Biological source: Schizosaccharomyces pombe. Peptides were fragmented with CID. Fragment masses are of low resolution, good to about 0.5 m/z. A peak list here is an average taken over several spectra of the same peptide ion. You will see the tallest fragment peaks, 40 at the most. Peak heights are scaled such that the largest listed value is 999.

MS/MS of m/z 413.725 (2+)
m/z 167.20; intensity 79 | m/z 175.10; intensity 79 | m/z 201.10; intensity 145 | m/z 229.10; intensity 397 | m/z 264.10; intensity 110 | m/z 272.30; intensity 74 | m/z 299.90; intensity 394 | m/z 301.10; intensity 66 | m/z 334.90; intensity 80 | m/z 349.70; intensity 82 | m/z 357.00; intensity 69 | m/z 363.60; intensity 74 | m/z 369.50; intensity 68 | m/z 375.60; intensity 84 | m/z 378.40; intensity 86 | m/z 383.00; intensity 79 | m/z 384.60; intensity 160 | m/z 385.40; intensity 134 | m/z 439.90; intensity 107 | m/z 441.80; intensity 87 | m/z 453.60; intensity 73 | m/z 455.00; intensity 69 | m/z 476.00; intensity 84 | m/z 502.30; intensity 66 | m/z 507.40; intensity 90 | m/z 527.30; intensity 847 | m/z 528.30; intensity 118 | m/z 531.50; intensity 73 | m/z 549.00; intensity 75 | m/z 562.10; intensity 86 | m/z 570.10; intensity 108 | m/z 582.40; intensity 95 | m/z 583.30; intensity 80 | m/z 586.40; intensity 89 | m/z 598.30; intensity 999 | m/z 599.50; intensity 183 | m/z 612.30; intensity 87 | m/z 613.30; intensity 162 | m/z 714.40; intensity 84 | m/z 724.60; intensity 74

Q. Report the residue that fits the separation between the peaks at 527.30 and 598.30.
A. Peak-to-peak difference 71.00; matches alanine (A), residue mass 71.04.

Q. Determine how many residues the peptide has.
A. The peptide is 8 residues long.

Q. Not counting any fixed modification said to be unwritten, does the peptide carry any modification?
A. Negative.

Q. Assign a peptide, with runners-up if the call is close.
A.
- VEAPSAPR, 90%

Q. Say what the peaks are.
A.
175.10 → y1
201.10 → a2
229.10 → b2
264.10 → y5²⁺
299.90 → y6²⁺ or b3
527.30 → y5
528.30 → y5 isotope
598.30 → y6

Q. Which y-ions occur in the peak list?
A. y1, y5 and y6.